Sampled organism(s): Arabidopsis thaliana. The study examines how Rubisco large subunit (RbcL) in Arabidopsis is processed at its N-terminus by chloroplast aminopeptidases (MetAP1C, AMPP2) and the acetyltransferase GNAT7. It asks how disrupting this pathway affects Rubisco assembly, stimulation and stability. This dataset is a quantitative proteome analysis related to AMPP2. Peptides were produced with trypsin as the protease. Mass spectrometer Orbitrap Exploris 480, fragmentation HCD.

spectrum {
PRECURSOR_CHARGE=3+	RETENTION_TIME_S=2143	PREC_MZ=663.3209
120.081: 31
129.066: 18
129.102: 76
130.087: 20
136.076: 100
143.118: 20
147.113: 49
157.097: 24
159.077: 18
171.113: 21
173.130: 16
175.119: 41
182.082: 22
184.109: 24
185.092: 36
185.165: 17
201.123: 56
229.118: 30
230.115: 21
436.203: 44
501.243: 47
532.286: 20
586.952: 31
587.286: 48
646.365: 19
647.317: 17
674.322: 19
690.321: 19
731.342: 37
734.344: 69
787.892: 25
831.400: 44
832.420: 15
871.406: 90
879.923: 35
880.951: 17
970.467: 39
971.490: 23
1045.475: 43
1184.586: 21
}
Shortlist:
1. AGTPSLNYDVVHSDNVGSR	0.99
Elemental formula: C83H130N26O31; Intensity explained: 69%; Bonds covered: 13 of 18; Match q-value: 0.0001; Taxon: Arabidopsis thaliana
Matched peaks: 129.066 (b2), 129.102 (int VG-CO), 136.076 (Imm-Y), 157.097 (int VG), 159.077 (int GT), 173.130 (int SL-CO), 175.119 (y1), 185.092 (int PS), 201.123 (int SL), 230.115 (b3), 436.203 (y8++), 532.286 (y5), 586.952 (y16+++), 587.286 (y16+++ M+1), 647.317 (y6), 674.322 (y12++), 731.342 (y13++), 734.344 (y7), 787.892 (y14++), 831.400 (y15++), 871.406 (y8), 879.923 (y16++), 970.467 (y9), 1184.586 (y11)